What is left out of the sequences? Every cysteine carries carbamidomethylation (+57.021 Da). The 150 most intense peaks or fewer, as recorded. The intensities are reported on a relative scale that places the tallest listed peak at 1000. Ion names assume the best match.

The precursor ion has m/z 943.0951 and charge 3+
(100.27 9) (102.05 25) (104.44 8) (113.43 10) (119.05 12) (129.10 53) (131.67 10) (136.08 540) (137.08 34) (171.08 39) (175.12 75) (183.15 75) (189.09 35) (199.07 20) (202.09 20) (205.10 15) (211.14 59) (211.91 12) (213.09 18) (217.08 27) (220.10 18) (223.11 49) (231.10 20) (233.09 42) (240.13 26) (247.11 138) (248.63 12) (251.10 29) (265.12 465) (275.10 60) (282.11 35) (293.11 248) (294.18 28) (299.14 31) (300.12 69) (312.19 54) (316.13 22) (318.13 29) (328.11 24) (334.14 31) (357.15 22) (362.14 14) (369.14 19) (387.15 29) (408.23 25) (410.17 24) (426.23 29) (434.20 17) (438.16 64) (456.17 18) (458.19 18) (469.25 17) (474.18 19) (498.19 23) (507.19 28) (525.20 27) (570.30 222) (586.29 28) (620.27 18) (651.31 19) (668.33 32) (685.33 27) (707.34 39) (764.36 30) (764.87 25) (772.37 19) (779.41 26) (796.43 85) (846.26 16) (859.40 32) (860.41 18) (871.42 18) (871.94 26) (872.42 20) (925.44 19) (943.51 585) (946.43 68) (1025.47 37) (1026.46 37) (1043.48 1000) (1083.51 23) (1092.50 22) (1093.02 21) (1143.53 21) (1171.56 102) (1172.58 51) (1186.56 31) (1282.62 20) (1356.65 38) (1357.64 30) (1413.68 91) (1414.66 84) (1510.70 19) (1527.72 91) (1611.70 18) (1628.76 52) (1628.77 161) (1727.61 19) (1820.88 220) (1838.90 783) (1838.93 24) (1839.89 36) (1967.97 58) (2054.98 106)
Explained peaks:
y1 +R	175.12
y3 +FF	469.25
y4 +T	570.30
y5 +D	685.33
y6 +S	772.37
y7 +S	859.40
y8 +S	946.43
y9 +P	1043.48
y10 +K	1171.56
y10^2+	586.29
y12 +GQ	1356.65
y13 +G	1413.68
y13^2+	707.34
y14 +N	1527.72
y14^2+	764.36
y15 +T	1628.77
y16^2+ +L	871.42
y17 +P	1838.90
y18 +E	1967.97
y19 +S	2054.98
y20^2+ +E	1092.50
y22^2+ +ST	1186.56
b2 +EY	293.11
b3 +Y	456.17
y9-H2O	1025.47
y11-NH3	1282.62
y14-NH3	1510.70
y17-H2O	1820.88
y20-H2O^2+	1083.51
b2-H2O	275.10
b3-H2O	438.16
b4-H2O	525.20
a1	102.05
a2	265.12
ST-H2O internal	171.08
PL-CO internal	183.15
ST internal	189.09
ES-H2O internal	199.07
PL internal	211.14
TE-H2O internal	213.09
ES internal	217.08
YS-CO internal	223.11
TE internal	231.10
YS-H2O internal	233.09
YS internal	251.10
PLT-H2O internal	294.18
STE-H2O internal	300.12
PLT internal	312.19
STE internal	318.13
NGGQ internal	357.15
PLTN internal	426.23
PSSSD internal	474.18
Y immonium	136.08
Y immonium iso1	137.08
y14^2+ iso1	764.87
y17 iso1	1839.89
Suggested sequence: EYYSTESEPLTNGGQKPSSSDTFFR
Confidence: almost certain
Mods: none; Formula: C123H179N31O46; Calculated mass: 2826.2620 Da; Precursor error: +0.5 ppm; Intensity explained: 75%; Backbone bonds with an ion: 20 of 24; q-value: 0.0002; Neutral mass: 2826.263 Da; Order not fixed by the main ion series: E1-Y2, S4-T5, G14-Q15

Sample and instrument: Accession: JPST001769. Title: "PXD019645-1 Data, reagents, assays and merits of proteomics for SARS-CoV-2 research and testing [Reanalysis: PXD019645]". The protease used was trypsin. Mass spectrometer: Orbitrap Fusion Lumos.